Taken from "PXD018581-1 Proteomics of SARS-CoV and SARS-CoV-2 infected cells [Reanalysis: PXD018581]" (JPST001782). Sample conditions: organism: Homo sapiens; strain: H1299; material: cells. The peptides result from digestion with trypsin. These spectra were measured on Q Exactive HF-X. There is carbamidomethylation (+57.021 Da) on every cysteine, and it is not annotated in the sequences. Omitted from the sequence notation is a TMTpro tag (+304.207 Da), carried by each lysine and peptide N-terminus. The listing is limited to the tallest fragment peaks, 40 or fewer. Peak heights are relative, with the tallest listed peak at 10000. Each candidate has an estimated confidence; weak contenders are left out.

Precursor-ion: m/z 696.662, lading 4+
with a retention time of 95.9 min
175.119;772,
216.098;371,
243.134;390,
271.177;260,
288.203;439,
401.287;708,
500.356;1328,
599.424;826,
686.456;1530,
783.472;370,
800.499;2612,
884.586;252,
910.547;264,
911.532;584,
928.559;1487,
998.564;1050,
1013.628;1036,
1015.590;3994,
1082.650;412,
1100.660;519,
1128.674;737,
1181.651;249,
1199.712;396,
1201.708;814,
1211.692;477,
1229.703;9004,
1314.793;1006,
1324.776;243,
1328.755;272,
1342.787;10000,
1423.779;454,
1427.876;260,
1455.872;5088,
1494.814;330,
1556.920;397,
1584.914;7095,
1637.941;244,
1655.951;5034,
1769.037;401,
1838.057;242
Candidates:
  KFESEILEAISQNSVVIIR (99%)
PTMs: only the fixed ones
Theoretical neutral mass: 2782.6090 Da
Order taken from the database: K1-F2
Assignments:
- 175.119: y1
- 216.098: internal-SQ
- 243.134: internal-EI
- 271.177: y2-17
- 288.203: y2
- 401.287: y3
- 500.356: y4
- 599.424: y5
- 686.456: y6
- 783.472: y7-17
- 800.499: y7
- 884.586: b2
- 910.547: y8-18
- 911.532: y8-17
- 928.559: y8
- 998.564: y9-17
- 1013.628: b3
- 1015.590: y9
- 1082.650: b4-18
- 1100.660: b4
- 1128.674: y10
- 1199.712: y11
- 1201.708: a5
- 1211.692: b5-18
- 1229.703: b5
- 1314.793: a6
- 1324.776: b6-18
- 1328.755: y12
- 1342.787: b6
- 1427.876: a7
- 1455.872: b7
- 1556.920: a8
- 1584.914: b8
- 1637.941: b9-18
- 1655.951: b9
- 1769.037: b10
- 1838.057: b11-18